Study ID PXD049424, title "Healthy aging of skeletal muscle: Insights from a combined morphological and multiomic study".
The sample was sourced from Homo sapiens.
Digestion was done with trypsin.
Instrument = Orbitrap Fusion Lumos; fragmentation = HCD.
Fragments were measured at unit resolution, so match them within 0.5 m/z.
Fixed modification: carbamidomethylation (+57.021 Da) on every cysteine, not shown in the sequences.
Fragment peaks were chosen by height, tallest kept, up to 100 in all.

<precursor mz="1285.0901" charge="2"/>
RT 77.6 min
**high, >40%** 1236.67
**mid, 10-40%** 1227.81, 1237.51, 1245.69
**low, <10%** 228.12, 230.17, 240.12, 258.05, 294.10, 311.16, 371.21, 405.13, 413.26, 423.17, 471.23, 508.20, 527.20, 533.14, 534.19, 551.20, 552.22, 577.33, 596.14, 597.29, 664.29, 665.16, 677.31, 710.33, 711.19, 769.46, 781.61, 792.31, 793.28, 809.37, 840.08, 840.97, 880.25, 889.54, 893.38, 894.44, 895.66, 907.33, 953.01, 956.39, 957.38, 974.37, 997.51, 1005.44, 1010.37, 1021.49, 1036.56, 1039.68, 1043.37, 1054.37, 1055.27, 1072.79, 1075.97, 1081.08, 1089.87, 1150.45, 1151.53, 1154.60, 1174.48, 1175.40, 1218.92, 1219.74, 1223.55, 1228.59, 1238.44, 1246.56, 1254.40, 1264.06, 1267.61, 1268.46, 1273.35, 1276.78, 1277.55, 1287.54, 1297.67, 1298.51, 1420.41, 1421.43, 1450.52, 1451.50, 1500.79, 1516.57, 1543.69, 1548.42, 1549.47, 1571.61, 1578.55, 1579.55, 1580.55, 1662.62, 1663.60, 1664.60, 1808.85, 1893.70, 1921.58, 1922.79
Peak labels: y2 +FK at 294.10, y3 +E at 423.17, y4 +Q at 551.20, y5 +I at 664.29, y6 +Q at 792.31, y7 +T at 893.38, y8 +Q at 1021.49, y9 +E at 1150.45, y10 +F at 1297.67, b2 +RA at 228.12, b5 +GGA at 413.26, b6 +N at 527.20, b9 +S(+79.97)NV at 907.33, b10 +F at 1054.37, y3-H2O at 405.13, y4-NH3 at 534.19, b7-H3PO4 at 596.14, b8-H3PO4 at 710.33, b9-H3PO4 at 809.37, b10-H3PO4 at 956.39, b11-H3PO4 at 1043.37, b12-H3PO4 at 1174.48, b14-H3PO4 at 1450.52, b15-H3PO4 at 1578.55, y4 isotope at 552.22, b7-H3PO4 isotope at 597.29, y6 isotope at 793.28, b10-H3PO4 isotope at 957.38, y9 isotope at 1151.53, y10 isotope at 1298.51, b15-H3PO4 isotope at 1579.55
Peptide candidates:
  RAGGANS(+79.97)NVFSMFEQTQIQEFK (confidence 70%)
  RAGGANSNVFS(+79.97)MFEQTQIQEFK (confidence 10%)
The fragments leave the site open.
Precursor neutral mass: 2568.166 Da